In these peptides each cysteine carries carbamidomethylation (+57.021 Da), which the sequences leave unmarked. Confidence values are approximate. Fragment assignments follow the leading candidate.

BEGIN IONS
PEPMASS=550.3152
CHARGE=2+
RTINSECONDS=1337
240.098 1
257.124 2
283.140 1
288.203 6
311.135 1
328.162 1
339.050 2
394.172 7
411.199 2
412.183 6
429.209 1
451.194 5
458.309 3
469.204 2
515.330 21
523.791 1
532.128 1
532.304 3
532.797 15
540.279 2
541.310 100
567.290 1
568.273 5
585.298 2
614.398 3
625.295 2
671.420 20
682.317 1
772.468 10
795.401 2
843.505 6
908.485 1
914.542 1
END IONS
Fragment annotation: 288.20 y2+ +IR | 458.31 y4+ +GI | 515.33 y5+ +G | 614.40 y6+ +V | 671.42 y7+ +G | 772.47 y8+ +T | 843.51 y9+ +A | 914.54 y10+ +A | 257.12 b3+ +QGA | 328.16 b4+ +A | 429.21 b5+ +T | 585.30 b7+ +GV | 240.10 b3-NH3+ | 311.14 b4-NH3+ | 411.20 b5-H2O+ | 412.18 b5-NH3+ | 469.20 b6-NH3+ | 567.29 b7-H2O+ | 568.27 b7-NH3+ | 625.30 b8-NH3+ | 682.32 b9-NH3+ | 795.40 b10-NH3+ | 908.49 b11-NH3+ | 541.31 p-H2O++
Best hit: QGAATGVGGIIR
Match confidence: high
Alternatives: none
Theoretical neutral mass: 1098.6146 Da; Precursor error: +1.2 ppm; Intensity explained: 84%; Backbone bonds with an ion: 8 of 11; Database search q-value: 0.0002; Species: Staphylococcus aureus; Neutral mass: 1098.616 Da

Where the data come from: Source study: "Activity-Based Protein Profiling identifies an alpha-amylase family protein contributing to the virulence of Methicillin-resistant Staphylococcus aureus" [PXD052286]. Species of origin: Staphylococcus aureus. Sample conditions: strain: USA300 JE2; material: cells; medium: tryptic soy agar with 100 mM MgCl2; time: 24 h growth; extract: streptavidin enrichment of probe-labelled proteins. The proteins underwent trypsin digestion. Fragmentation by CID; spectra measured on LTQ Orbitrap.